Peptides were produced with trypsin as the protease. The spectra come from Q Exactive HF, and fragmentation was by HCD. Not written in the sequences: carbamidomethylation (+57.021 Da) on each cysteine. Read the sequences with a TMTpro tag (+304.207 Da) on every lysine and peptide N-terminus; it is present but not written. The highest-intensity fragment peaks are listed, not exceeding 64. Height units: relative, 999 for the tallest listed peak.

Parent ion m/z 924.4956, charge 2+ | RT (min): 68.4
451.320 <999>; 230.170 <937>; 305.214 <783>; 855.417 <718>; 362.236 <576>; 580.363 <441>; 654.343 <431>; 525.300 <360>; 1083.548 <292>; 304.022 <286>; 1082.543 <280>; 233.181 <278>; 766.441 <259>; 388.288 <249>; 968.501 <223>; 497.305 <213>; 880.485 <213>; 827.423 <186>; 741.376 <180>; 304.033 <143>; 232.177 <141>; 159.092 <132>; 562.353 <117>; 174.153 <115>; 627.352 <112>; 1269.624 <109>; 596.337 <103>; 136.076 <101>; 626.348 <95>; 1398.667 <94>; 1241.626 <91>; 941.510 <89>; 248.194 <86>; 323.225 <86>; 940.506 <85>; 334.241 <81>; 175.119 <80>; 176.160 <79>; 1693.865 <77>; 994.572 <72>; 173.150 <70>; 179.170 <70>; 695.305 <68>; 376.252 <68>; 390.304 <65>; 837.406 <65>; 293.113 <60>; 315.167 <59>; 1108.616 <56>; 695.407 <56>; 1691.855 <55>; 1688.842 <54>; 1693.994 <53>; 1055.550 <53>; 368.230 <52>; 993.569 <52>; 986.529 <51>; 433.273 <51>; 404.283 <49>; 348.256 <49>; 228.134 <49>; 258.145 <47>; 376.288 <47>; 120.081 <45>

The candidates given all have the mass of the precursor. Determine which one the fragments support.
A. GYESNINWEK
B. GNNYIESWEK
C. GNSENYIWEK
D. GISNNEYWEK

A fits best. Count of matched b and y ions: 12 for A, 5 for B, 5 for C and 6 for D.

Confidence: secure, 99%
Peak labels: imm(Y) 136.076, imm(W) 159.092, NI internal 228.134, YE internal 293.113, intact tag 305.214, SNI internal 315.167, a1 334.241, b1 362.236, y1 451.320, a2 497.305, b2 525.300, y2-H2O 562.353, y2 580.363, a3 626.348, b3 654.343, b4 741.376, y3 766.441, a5 827.423, b5-H2O 837.406, b5 855.417, y4 880.485, a6 940.506, a6 iso1 941.510, b6 968.501, y5 993.569, b7 1082.543, b7 iso1 1083.548